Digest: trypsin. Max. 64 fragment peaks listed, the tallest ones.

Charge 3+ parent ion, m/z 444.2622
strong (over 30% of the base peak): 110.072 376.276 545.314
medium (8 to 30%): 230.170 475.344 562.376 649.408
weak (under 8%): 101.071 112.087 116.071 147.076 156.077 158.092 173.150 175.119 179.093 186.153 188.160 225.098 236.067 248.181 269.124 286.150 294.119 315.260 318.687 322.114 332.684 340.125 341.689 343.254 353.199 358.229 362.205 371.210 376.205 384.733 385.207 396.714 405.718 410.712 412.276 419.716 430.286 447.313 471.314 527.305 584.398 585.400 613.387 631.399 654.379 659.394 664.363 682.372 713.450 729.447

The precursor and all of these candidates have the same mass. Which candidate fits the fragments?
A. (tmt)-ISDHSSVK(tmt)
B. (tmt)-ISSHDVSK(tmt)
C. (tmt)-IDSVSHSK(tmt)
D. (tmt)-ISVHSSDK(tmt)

The answer is A.

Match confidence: confident
Assigned peaks: 110.072 imm. H; 225.098 HS internal; 230.170 tag ion; 315.260 a1; 322.114 SDH-18 internal; 332.684 b4-18^2; 340.125 SDH internal; 341.689 b4^2; 343.254 b1; 376.276 y1; 384.733 y5-18^2; 385.207 b5^2; 412.276 b2-18; 419.716 b6-18^2; 430.286 b2; 475.344 y2; 527.305 b3-18; 545.314 b3; 562.376 y3; 631.399 y4-18; 649.408 y4; 654.379 a4; 664.363 b4-18; 682.372 b4